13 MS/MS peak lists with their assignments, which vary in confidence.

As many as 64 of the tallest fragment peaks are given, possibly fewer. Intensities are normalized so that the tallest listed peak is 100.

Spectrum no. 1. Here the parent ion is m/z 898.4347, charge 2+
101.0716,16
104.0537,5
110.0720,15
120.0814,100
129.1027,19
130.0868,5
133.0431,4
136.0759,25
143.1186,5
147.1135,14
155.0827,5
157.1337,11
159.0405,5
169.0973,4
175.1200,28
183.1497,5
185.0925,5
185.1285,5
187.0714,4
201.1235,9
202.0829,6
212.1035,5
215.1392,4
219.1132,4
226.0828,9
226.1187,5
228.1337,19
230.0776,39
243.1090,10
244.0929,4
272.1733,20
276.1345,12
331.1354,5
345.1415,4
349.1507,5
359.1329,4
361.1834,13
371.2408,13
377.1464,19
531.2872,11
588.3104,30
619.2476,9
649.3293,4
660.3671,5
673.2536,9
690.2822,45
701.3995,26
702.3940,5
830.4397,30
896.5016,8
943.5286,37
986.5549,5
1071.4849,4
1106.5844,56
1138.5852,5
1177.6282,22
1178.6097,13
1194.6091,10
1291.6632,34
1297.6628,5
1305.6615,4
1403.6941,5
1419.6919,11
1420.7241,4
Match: (carb)-DAFQNAYLELGGLGER
Probability correct: 99%
Peaks accounted for:
ion	m/z
y1	175.1200
y3	361.1834
y5	531.2872
y6	588.3104
y7	701.3995
y8	830.4397
y9	943.5286
y10	1106.5844
y11	1177.6282
y12	1291.6632
b1	159.0405
b2	230.0776
b3	377.1464
b5	619.2476
b6	690.2822
b3-H2O	359.1329
b6-NH3	673.2536
a2	202.0829
a3	349.1507
int. GE	187.0714
int. AF	219.1132
int. LGG	228.1337
int. QN	243.1090
int. FQ	276.1345
Q immonium	101.0716
F immonium	120.0814
Y immonium	136.0759

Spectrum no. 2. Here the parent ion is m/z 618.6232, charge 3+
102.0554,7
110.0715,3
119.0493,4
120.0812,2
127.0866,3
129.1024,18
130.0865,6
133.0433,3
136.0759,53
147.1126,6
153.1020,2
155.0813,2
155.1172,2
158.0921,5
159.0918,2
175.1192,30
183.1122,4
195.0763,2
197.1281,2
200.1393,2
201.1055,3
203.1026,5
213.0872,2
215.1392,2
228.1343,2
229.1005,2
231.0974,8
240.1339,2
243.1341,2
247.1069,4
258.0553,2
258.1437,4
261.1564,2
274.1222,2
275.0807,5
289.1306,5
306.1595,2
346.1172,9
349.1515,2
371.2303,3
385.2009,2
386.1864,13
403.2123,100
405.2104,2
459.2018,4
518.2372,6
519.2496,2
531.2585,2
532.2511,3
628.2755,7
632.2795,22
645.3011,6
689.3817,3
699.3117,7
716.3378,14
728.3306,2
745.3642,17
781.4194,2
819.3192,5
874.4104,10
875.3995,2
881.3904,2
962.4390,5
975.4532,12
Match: KEIC(cam)NAYTELNDPMR
Probability correct: 99%
Peaks accounted for:
ion	m/z
y1	175.1192
y2	306.1595
y3	403.2123
y4	518.2372
y5	632.2795
y6	745.3642
y7	874.4104
y8	975.4532
b2	258.1437
b3	371.2303
b4	531.2585
b5	645.3011
b6	716.3378
y1-NH3	158.0921
y2-NH3	289.1306
y3-H2O	385.2009
y3-NH3	386.1864
y6-NH3	728.3306
b2-H2O	240.1339
b5-NH3	628.2755
b6-NH3	699.3117
b8-H2O	962.4390
int. LN-CO	200.1393
int. PM-CO	201.1055
int. TE-CO	203.1026
int. DP	213.0872
int. EI-CO	215.1392
int. LN	228.1343
int. PM	229.1005
int. TE	231.0974
int. EI	243.1341
int. IC(cam)	274.1222
int. C(cam)N	275.0807
int. C(cam)NA	346.1172
int. NAY	349.1515
int. IC(cam)NA	459.2018
E immonium	102.0554
C(cam) immonium	133.0433
Y immonium	136.0759

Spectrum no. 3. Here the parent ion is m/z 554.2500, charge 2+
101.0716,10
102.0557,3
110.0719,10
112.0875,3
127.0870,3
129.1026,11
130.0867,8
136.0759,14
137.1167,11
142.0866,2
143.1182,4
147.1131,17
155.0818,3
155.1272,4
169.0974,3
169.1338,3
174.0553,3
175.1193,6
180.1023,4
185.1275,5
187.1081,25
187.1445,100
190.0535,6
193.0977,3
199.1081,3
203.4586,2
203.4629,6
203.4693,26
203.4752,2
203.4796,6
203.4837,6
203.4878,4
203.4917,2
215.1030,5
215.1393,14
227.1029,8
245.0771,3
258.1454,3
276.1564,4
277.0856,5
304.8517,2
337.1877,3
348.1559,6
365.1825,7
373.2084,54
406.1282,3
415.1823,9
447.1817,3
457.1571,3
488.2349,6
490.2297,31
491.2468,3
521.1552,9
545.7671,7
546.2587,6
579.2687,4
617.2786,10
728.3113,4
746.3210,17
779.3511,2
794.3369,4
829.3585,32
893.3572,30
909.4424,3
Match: TLM(ox)EEDPEK
Probability correct: 99%
Peaks accounted for:
ion	m/z
y1	147.1131
y2	276.1564
y3	373.2084
y4	488.2349
y5	617.2786
y6	746.3210
y7	893.3572
y7++	447.1817
b2	215.1393
y1-H2O	129.1026
y1-NH3	130.0867
y2-H2O	258.1454
y6-H2O	728.3113
y7-CH4SO	829.3585
y7-CH4SO++	415.1823
a2	187.1445
int. PE-CO	199.1081
int. PE	227.1029
int. ED	245.0771
int. M(ox)E	277.0856
int. M(ox)EE	406.1282
int. M(ox)EED	521.1552
E immonium	102.0557

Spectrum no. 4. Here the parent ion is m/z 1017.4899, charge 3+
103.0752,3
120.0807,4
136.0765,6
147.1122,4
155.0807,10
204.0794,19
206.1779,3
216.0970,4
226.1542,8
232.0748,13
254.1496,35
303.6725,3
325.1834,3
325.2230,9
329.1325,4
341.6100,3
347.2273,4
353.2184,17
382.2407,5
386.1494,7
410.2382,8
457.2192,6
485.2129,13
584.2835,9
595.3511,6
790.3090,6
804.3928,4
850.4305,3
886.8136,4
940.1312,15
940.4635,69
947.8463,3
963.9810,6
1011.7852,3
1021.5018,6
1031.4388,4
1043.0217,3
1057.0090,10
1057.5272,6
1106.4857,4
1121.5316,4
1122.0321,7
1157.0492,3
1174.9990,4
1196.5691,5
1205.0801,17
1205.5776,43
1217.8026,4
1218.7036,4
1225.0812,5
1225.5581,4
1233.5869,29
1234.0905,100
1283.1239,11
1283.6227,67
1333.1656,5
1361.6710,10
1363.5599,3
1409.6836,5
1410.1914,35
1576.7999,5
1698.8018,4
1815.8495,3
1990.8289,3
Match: C(cam)APGVVGPAEADIDFDIIRN(deam)DNDTFTVK
Probability correct: 55%
Other candidates: C(cam)APGVVGPAEADIDFDIIRNDN(deam)DTFTVK, probability 45%
The peaks do not settle the modification site.
Peaks accounted for for the first candidate:
ion	m/z
y1	147.1122
y3	347.2273
y5	595.3511
y14	1698.8018
y16++	963.9810
y17++	1021.5018
y18++	1057.0090
y19++	1121.5316
y20++	1157.0492
y21++	1205.5776
y22++	1234.0905
y23++	1283.6227
y24++	1333.1656
y25++	1361.6710
y26++	1410.1914
y26+++	940.4635
b2	232.0748
b3	329.1325
b4	386.1494
b5	485.2129
b6	584.2835
y21-H2O++	1196.5691
y22-H2O++	1225.0812
y22-NH3++	1225.5581
b12-H2O	1106.4857
a2	204.0794
int. PG	155.0807
int. PGV	254.1496
int. PGVV	353.2184
int. PGVVG	410.2382
F immonium	120.0807
y19++ isotope	1122.0321

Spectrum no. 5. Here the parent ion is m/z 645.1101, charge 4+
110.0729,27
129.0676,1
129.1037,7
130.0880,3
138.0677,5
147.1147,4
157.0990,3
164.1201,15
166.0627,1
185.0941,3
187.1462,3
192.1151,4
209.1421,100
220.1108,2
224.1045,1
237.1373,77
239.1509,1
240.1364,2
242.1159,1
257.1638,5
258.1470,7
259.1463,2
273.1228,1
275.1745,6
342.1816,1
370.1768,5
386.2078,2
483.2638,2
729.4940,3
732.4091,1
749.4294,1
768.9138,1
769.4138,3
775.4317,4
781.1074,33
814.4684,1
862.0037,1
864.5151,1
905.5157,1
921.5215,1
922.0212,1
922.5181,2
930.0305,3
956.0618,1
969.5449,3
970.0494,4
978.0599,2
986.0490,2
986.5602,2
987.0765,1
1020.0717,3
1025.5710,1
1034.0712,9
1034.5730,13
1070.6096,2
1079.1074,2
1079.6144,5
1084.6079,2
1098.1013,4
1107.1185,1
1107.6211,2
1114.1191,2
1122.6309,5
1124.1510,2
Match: HVPSGQIMAVKRIRATVNSQEQK
Probability correct: 90%
Peaks accounted for:
ion	m/z
y1	147.1147
y2	275.1745
y15++	864.5151
y16++	930.0305
y19++	1079.1074
y20++	1122.6309
y21+++	781.1074
b2	237.1373
y1-H2O	129.1037
y1-NH3	130.0880
y2-H2O	257.1638
y2-NH3	258.1470
y3-H2O	386.2078
y16-NH3++	921.5215
y17-NH3++	978.0599
y20-NH3++	1114.1191
b15-NH3++	814.4684
a2	209.1421
int. PS-CO	157.0990
int. PS	185.0941
int. PSG-H2O	224.1045
int. PSG	242.1159
int. SGQ	273.1228
int. PSGQ	370.1768
int. PSGQI	483.2638
H immonium	110.0729
y16-NH3++ isotope	922.0212
y16-NH3++ 2nd isotope	922.5181
y19++ isotope	1079.6144

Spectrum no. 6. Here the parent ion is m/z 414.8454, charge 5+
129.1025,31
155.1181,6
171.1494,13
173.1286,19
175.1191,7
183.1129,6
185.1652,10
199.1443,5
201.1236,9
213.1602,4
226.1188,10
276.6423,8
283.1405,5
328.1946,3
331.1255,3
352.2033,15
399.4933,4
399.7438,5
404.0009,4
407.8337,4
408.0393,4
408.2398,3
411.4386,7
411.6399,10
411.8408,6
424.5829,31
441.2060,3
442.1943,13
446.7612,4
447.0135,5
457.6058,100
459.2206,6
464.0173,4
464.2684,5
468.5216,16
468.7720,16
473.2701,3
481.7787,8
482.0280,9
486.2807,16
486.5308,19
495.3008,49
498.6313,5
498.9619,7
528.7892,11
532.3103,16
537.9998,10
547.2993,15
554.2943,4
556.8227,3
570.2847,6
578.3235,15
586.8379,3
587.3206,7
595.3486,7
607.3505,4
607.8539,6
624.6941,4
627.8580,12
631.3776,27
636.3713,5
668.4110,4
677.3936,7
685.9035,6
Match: KASGDKIVVVVRDRPFQR
Probability correct: 99%
Peaks accounted for:
ion	m/z
y1	175.1191
y4	547.2993
y5++	352.2033
y9++	586.8379
y10++	636.3713
y10+++	424.5829
y11++	685.9035
y11+++	457.6058
y12+++	495.3008
y13+++	537.9998
y15+++	595.3486
b5	459.2206
b6	587.3206
y8-NH3++	528.7892
y9-NH3++	578.3235
y10-NH3++	627.8580
y11-NH3++	677.3936
b2-NH3	183.1129
b5-H2O	441.2060
b5-NH3	442.1943
b6-NH3	570.2847
p-NH3^5	411.4386
int. VV-CO	171.1494
int. IV-CO	185.1652
int. VV	199.1443
int. IV	213.1602
int. ASGD	331.1255
p-NH3^5 isotope	411.6399
p-NH3^5 2nd isotope	411.8408

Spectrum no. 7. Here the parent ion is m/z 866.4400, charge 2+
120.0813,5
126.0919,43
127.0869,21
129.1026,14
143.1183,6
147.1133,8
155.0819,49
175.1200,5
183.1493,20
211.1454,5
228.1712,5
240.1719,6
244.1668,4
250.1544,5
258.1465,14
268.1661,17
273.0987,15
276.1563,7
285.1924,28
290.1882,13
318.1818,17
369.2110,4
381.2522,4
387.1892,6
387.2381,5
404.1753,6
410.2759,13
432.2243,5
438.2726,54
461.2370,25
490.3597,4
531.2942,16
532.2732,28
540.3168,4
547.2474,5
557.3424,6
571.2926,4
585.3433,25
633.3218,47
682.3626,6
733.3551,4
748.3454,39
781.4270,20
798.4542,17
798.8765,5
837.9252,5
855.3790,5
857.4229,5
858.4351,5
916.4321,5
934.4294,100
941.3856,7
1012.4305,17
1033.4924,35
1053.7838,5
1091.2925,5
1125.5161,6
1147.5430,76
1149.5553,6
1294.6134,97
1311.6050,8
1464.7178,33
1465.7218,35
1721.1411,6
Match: GPIK(ac)FNVWDTAGQEK
Probability correct: 99%
Peaks accounted for:
ion	m/z
y1	147.1133
y2	276.1563
y4	461.2370
y5	532.2732
y6	633.3218
y7	748.3454
y8	934.4294
y9	1033.4924
y10	1147.5430
y11	1294.6134
y12	1464.7178
y14++	837.9252
b2	155.0819
b3	268.1661
b4	438.2726
b5	585.3433
b7	798.4542
y1-H2O	129.1026
y2-H2O	258.1465
y3-NH3	387.1892
b3-H2O	250.1544
b6-NH3	682.3626
b7-NH3	781.4270
a2	127.0869
a3	240.1719
a4	410.2759
a5	557.3424
int. PI-CO	183.1493
int. PI	211.1454
int. K(ac)F-CO	290.1882
int. K(ac)F	318.1818
int. PIK(ac)	381.2522
int. K(ac)FN	432.2243
int. K(ac)FNV	531.2942
F immonium	120.0813
K(ac)-NH3 immonium	126.0919
K(ac) immonium	143.1183
y12 isotope	1465.7218

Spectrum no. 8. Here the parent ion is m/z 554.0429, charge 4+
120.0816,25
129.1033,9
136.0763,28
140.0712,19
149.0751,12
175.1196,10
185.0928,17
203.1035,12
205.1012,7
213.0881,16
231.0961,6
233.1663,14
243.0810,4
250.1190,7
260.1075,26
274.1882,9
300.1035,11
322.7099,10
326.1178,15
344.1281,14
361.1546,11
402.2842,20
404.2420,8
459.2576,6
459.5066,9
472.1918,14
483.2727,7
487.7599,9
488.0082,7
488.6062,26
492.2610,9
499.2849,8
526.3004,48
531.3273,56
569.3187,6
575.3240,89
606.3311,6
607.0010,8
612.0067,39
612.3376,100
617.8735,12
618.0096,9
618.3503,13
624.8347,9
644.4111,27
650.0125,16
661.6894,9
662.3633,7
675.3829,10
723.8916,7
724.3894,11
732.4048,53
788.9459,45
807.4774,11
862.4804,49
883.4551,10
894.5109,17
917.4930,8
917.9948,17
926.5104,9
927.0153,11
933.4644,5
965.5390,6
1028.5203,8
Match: ETMQFLNDRLASYLEKVR
Probability correct: 99%
Peaks accounted for:
ion	m/z
y1	175.1196
y2	274.1882
y3	402.2842
y4	531.3273
y5	644.4111
y5++	322.7099
y6	807.4774
y6++	404.2420
y7	894.5109
y8	965.5390
y8++	483.2727
y10++	617.8735
y11++	675.3829
y12++	732.4048
y12+++	488.6062
y13++	788.9459
y13+++	526.3004
y14++	862.4804
y14+++	575.3240
y15++	926.5104
y15+++	618.0096
y16+++	661.6894
b2	231.0961
y12-NH3++	723.8916
y15-NH3++	917.9948
b2-H2O	213.0881
b3-H2O	344.1281
b4-H2O	472.1918
a2	203.1035
int. MQ	260.1075
int. TMQ	361.1546
F immonium	120.0816
Y immonium	136.0763
y12-NH3++ isotope	724.3894
y15++ isotope	927.0153

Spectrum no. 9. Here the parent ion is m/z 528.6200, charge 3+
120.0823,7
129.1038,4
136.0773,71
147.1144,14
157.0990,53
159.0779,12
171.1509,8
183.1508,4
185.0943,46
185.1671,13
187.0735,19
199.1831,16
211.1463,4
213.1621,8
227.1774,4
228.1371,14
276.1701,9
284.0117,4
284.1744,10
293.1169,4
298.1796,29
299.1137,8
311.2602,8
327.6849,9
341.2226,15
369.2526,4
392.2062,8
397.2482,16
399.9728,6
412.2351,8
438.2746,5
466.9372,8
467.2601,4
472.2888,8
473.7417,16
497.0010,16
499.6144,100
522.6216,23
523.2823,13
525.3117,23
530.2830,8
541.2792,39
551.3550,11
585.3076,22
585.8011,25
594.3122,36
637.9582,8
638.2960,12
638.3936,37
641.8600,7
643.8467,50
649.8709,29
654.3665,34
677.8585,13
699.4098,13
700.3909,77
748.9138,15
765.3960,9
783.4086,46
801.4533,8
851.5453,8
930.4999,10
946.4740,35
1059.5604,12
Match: SPLVQIYEIEQHK
Probability correct: 99%
Peaks accounted for:
ion	m/z
y1	147.1144
y2	284.1744
y3	412.2351
y4	541.2792
y5	654.3665
y5++	327.6849
y6	783.4086
y6++	392.2062
y7	946.4740
y7++	473.7417
y8	1059.5604
y8++	530.2830
y9++	594.3122
y10++	643.8467
y11++	700.3909
y11+++	467.2601
y12++	748.9138
y12+++	499.6144
b2	185.0943
b3	298.1796
b4	397.2482
b5	525.3117
b6	638.3936
b7	801.4533
b8	930.4999
y1-H2O	129.1038
y6-H2O	765.3960
y9-H2O++	585.3076
y9-NH3++	585.8011
a2	157.0990
a4	369.2526
p-H2O+++	522.6216
int. PL-CO	183.1508
int. LV-CO	185.1671
int. PL	211.1463
int. LV	213.1621
int. VQ	228.1371
int. YE	293.1169
int. LVQ	341.2226
int. PLVQ	438.2746
Y immonium	136.0773

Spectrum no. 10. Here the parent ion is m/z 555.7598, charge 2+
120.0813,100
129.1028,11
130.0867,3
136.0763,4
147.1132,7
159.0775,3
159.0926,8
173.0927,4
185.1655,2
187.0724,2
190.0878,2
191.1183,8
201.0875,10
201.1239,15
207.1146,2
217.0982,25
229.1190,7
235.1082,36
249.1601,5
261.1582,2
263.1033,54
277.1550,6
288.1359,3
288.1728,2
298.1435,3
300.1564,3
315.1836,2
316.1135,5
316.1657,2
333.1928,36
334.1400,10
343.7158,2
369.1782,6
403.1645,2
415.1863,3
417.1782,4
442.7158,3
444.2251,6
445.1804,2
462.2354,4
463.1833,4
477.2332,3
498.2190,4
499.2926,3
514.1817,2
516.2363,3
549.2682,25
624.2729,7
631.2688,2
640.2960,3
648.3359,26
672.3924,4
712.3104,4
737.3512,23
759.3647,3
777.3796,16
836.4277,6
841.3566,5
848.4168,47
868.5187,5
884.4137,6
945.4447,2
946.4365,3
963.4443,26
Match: FDAEVSQ(deam)WK
Probability correct: 99%
Peaks accounted for:
ion	m/z
y1	147.1132
y2	333.1928
y3	462.2354
y4	549.2682
y5	648.3359
y6	777.3796
y7	848.4168
y8	963.4443
b2	263.1033
b3	334.1400
b4	463.1833
y1-H2O	129.1028
y1-NH3	130.0867
y2-H2O	315.1836
y2-NH3	316.1657
y3-H2O	444.2251
y6-H2O	759.3647
b6-H2O	631.2688
a2	235.1082
int. DA-CO	159.0775
int. AE-CO	173.0927
int. DA	187.0724
int. AE	201.0875
int. EV-CO	201.1239
int. EV	229.1190
int. AEV	300.1564
int. DAE	316.1135
int. SQ(deam)W	403.1645
int. DAEV	415.1863
F immonium	120.0813
W immonium	159.0926

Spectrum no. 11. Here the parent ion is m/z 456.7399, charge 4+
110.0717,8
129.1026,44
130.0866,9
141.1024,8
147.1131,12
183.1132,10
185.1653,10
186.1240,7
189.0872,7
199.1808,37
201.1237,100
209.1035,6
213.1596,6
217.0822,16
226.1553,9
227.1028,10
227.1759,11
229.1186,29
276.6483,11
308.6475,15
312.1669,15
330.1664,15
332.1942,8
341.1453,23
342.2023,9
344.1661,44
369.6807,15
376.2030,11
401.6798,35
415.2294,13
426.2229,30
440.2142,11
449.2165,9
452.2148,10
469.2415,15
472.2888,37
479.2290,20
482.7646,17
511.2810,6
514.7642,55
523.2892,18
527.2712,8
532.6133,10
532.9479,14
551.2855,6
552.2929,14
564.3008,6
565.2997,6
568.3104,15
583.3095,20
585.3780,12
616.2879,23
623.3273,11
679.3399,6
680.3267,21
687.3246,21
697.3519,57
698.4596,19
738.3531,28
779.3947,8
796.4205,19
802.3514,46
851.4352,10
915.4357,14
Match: DLKPENVLLDAHM(ox)NAK
Probability correct: 99%
Peaks accounted for:
ion	m/z
y1	147.1131
y3	332.1942
y4	479.2290
y5	616.2879
y5++	308.6475
y6	687.3246
y6++	344.1661
y7	802.3514
y7++	401.6798
y8	915.4357
y9++	514.7642
y10++	564.3008
y14+++	532.6133
b2	229.1186
b5	583.3095
b6	697.3519
b7	796.4205
y1-H2O	129.1026
y1-NH3	130.0866
y4-CH4SO	415.2294
y5-CH4SO	552.2929
y5-CH4SO++	276.6483
y6-CH4SO	623.3273
y6-CH4SO++	312.1669
y7-CH4SO	738.3531
y7-CH4SO++	369.6807
y8-CH4SO	851.4352
y8-H2O++	449.2165
y9-CH4SO++	482.7646
b5-H2O	565.2997
b6-H2O	679.3399
b6-NH3	680.3267
b7-NH3	779.3947
a2	201.1237
int. VL-CO	185.1653
int. LL-CO	199.1808
int. AH	209.1035
int. VL	213.1596
int. KP	226.1553
int. PE	227.1028
int. LL	227.1759
int. PEN	341.1453
int. LLD	342.2023
int. PENV	440.2142
int. KPEN	469.2415
H immonium	110.0717
y14+++ isotope	532.9479

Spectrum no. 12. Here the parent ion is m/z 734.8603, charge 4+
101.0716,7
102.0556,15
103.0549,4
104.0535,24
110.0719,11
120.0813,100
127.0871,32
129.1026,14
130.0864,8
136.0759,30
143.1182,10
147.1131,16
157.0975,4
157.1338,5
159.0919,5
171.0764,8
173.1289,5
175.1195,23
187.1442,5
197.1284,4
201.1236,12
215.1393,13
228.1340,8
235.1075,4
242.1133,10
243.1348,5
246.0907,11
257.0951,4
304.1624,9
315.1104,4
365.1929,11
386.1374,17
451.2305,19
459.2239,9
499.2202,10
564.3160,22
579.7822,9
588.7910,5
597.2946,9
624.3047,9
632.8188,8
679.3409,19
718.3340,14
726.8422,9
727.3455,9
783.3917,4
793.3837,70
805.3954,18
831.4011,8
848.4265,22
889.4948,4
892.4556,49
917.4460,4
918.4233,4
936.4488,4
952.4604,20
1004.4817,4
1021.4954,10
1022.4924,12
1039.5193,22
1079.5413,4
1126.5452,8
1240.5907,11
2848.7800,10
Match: QVHPDTGISSK(carb)AMGIMNSFVNDIFER
Probability correct: 99%
Peaks accounted for:
ion	m/z
y1	175.1195
y2	304.1624
y3	451.2305
y4	564.3160
y5	679.3409
y6	793.3837
y7	892.4556
y8	1039.5193
y9	1126.5452
y10	1240.5907
b2	228.1340
b3	365.1929
b8	848.4265
b10	1022.4924
b11++	597.2946
b12++	632.8188
b14++	726.8422
b15++	783.3917
b8-NH3	831.4011
b9-H2O	917.4460
b9-NH3	918.4233
b9-H2O++	459.2239
b10-H2O	1004.4817
b11-NH3++	588.7910
b12-NH3++	624.3047
b14-NH3++	718.3340
a1	101.0716
int. IS-CO	173.1289
int. IS	201.1236
int. SF	235.1075
int. MN	246.0907
E immonium	102.0556
M immonium	104.0535
H immonium	110.0719
F immonium	120.0813
b14++ isotope	727.3455

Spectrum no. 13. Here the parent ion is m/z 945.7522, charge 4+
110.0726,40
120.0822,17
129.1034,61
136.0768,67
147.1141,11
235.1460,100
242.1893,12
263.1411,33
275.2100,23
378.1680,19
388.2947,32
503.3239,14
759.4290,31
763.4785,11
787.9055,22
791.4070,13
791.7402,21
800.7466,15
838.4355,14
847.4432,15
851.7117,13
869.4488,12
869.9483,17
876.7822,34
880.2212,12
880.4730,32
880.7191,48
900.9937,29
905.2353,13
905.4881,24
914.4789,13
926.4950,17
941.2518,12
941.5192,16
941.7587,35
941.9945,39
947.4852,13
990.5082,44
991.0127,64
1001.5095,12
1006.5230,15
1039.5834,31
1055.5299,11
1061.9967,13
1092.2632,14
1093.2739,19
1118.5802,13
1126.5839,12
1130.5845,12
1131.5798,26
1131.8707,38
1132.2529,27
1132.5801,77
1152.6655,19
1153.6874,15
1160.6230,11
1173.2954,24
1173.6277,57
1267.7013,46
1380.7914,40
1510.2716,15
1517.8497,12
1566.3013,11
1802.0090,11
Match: YVDQGGNKRPGAFAIYLEPWHLDIFEFLDLKK
Probability correct: 99%
Peaks accounted for:
ion	m/z
y1	147.1141
y2	275.2100
y3	388.2947
y4	503.3239
y6	763.4785
y8	1039.5834
y9	1152.6655
y10	1267.7013
y11	1380.7914
y12	1517.8497
y12++	759.4290
y14++	900.9937
y28+++	1092.2632
y30+++	1173.2954
y30++++	880.2212
b2	263.1411
b3	378.1680
b15++	787.9055
b16++	869.4488
b18++	990.5082
b21+++	800.7466
b22+++	838.4355
b23+++	876.7822
b24+++	914.4789
b26+++	1006.5230
b27+++	1055.5299
b29+++	1131.5798
y1-H2O	129.1034
a2	235.1460
p-H2O++++	941.2518
int. LK	242.1893
H immonium	110.0726
F immonium	120.0822
Y immonium	136.0768
b16++ isotope	869.9483
y30++++ isotope	880.4730
y30++++ 2nd isotope	880.7191
b18++ isotope	991.0127
y30+++ isotope	1173.6277

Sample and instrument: The biological material was derived from Homo sapiens. The digest was prepared with trypsin. Spectra were acquired by HCD fragmentation.